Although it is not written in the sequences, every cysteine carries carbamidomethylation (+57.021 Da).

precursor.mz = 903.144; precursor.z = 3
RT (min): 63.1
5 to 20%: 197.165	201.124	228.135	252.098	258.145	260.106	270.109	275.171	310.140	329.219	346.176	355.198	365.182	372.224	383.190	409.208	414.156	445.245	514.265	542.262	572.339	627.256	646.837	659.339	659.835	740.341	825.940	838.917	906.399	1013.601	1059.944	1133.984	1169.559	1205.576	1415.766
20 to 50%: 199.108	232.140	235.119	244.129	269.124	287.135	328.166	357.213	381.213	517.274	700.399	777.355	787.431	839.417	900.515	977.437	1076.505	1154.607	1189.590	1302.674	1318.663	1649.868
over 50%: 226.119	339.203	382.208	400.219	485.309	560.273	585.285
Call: [Carbamyl]-DKLPTFVDVPHLLLVAEMEGVEGR, probability 90%
PTMs: carbamylation on the N-terminus
Share of listed intensity explained: 44%
Cleavages seen: 12 of 23
Order taken from the database: D1-K2, P4-V9, P10-H11, M18-E19, G20-E22, G23-R24
Explained peaks:
y2	232.140
b2-H2O	269.124
b2-NH3	270.109
b2	287.135
int(PTF-H2O)	328.166
int(PTF)	346.176
a3	372.224
b3-H2O	382.208
b3-NH3	383.190
b3	400.219
int(PTFV)	445.245
y5	517.274
int(PTFVD)	560.273
b11++	646.837
int(PTFVDV)	659.339
y7	777.355
y8	906.399
y9	977.437
y10	1076.505
y21++	1154.607
y11	1189.590
y12	1302.674
y13	1415.766
y15	1649.868

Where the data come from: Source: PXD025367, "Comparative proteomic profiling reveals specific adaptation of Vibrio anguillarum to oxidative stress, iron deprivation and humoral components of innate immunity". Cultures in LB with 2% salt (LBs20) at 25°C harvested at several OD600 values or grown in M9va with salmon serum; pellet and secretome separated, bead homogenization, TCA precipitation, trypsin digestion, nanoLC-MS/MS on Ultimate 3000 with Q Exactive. Sample details: organism: Vibrio anguillarum. Proteolytic enzyme: trypsin. Spectra were acquired by HCD fragmentation; the instrument was Q Exactive.